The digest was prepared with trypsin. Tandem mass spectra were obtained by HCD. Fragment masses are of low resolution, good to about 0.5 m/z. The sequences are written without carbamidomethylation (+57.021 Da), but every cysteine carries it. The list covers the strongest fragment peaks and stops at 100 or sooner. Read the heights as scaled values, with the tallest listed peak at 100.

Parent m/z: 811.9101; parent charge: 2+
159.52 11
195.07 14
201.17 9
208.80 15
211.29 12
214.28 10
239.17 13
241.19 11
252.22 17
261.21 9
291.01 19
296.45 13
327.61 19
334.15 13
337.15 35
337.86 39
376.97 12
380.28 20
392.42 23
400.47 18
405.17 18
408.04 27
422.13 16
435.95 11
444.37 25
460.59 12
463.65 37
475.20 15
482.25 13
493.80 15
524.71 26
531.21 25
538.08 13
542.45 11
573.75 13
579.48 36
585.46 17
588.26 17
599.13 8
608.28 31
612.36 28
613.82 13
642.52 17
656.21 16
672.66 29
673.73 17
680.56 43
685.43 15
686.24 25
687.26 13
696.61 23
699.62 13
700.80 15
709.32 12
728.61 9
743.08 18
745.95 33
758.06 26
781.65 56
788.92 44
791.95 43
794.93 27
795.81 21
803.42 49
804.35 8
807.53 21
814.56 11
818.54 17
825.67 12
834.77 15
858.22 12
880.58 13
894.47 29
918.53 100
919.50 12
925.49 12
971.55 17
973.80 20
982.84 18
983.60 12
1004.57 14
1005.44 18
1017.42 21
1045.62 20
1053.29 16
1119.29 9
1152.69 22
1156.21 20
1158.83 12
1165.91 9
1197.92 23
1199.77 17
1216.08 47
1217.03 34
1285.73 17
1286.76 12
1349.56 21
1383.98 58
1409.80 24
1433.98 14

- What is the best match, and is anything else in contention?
  [-17.0265]-QQPAPTVHTTTTTTR
Match confidence: very high
Other contenders: none in contention

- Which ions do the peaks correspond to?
    579.48 y(5)
  680.56 y(6)
  781.65 y(7)
  918.53 y(8)
  1216.08 y(11)
  608.28 y(11)²⁺
  1383.98 y(13)
  337.15 b(3)
  380.28 a(4)
  919.50 y(8) iso1
  1217.03 y(11) iso1

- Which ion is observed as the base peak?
  The signal at m/z 918.53 is annotated y(8): the last 8 residues (HTTTTTTR), charge 1+.

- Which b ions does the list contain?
  b3.